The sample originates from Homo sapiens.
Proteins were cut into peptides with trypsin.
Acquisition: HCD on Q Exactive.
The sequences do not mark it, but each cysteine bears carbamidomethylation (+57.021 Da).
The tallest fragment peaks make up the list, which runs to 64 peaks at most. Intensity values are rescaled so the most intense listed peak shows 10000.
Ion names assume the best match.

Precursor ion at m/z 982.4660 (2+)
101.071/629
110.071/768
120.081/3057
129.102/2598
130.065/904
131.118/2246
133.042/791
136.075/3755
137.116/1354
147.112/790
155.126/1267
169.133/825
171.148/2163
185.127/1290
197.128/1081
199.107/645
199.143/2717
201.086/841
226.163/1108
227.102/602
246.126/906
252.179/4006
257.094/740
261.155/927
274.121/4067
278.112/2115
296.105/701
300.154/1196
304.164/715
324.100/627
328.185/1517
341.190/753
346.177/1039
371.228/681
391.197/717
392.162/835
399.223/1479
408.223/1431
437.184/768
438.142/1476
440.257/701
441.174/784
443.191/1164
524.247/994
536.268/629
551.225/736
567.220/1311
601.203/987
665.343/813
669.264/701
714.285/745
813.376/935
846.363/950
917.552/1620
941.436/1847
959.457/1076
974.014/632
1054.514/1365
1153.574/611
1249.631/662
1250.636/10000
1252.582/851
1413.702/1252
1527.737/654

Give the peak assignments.
- y1 +R(+10.01), 185.127
- y4 +YTS, 536.268
- y6 +NY, 813.376
- y7 +Q, 941.436
- y8 +I, 1054.514
- y9 +V, 1153.574
- y10 +P, 1250.636
- y11 +Y, 1413.702
- y12 +N, 1527.737
- b2 +LC, 274.121
- b3 +Y, 437.184
- b4 +N, 551.225
- b5 +Y, 714.285
- a2, 246.126
- int(CYN), 438.142
- int(YNY), 441.174
- int(CYNY), 601.203
- immonium Q, 101.071
- immonium C(cam), 133.042
- immonium Y, 136.075

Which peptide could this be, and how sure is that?
- LCYNYPVIQNYYTSR(+10.01) - confident

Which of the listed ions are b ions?
b2, b3, b4 and b5.

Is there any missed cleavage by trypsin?
No site was missed.

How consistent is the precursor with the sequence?
The error is 0.0 ppm relative to the theoretical m/z of 982.4660.